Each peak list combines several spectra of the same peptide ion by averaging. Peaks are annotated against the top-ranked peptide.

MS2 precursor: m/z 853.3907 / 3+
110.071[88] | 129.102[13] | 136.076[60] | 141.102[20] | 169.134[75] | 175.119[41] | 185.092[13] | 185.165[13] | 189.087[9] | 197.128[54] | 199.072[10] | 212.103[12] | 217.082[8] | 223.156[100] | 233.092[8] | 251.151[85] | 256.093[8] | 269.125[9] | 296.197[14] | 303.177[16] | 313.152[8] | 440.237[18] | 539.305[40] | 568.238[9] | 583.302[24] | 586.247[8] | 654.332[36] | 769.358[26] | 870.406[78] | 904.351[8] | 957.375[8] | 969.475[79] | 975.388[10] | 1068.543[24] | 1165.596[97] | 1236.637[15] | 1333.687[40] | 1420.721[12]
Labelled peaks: 175.119 y1 +R; 303.177 y2 +Q; 440.237 y3 +H; 539.305 y4 +V; 654.332 y5 +D; 769.358 y6 +D; 870.406 y7 +T; 969.475 y8 +V; 1068.543 y9 +V; 1165.596 y10 +P; 583.302 y10++; 1236.637 y11 +A; 1333.687 y12 +P; 1420.721 y13 +S; 217.082 b2 +DT; 586.247 b6; 904.351 b10; 975.388 b11 +A; 199.072 b2-H2O; 256.093 b3-H2O; 568.238 b6-H2O; 957.375 b11-H2O; 189.087 a2; 169.134 PV-CO internal; 185.092 SP internal; 197.128 PV internal; 212.103 PN internal; 269.125 GPN internal; 296.197 PVV internal; 313.152 PNT internal; 110.071 imm H; 136.076 imm Y
Matches:
* DTGPNTGGM[+15.9949]GAYSPAPVVTDDVHQR	very high
Modified residues: oxidation on M9; Formula: C106H164N32O40S; Calculated monoisotopic mass: 2557.1503 Da; Intensity explained: 80%; Cleavages seen: 17 of 24; Taxon: Escherichia coli

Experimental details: Organism of origin: Escherichia coli. The peptide ions were fragmented by HCD.